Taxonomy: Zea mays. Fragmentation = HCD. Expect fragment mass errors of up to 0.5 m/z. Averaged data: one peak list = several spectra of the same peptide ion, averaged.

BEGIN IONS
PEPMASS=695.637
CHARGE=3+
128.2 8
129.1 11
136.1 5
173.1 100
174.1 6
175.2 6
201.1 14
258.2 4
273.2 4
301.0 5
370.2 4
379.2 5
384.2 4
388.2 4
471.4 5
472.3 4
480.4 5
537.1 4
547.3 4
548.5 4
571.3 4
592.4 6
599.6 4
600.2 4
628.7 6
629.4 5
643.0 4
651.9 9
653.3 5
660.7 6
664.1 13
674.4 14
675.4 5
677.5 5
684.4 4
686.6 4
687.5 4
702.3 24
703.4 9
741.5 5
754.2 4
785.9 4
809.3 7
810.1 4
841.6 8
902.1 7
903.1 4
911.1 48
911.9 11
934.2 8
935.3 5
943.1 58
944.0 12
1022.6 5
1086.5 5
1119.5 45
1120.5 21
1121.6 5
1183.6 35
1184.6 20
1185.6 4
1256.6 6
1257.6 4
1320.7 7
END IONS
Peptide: TVGEQSYHPSEENM(+15.99)TFGR 99%
Molecular formula: C87H129N25O33S
Calculated monoisotopic mass: 2083.8905 Da
Intensity explained: 43%
Residues whose order the peaks leave open: T1-V2, E4-Q5, S6-Y7, P9-E12, N13-M14, F16-G17
Labelled peaks:
- 136.1: imm. Y
- 173.1: a2+
- 175.2: y1+
- 201.1: b2+
- 258.2: b3+
- 379.2: y3+
- 480.4: y4+
- 592.4: y10++
- 651.9: y11-H2O++
- 664.1: b12-H2O++
- 741.5: y6+
- 785.9: y13++
- 943.1: y16++
- 1183.6: y10+
- 1184.6: y10+ isotope
- 1320.7: y11+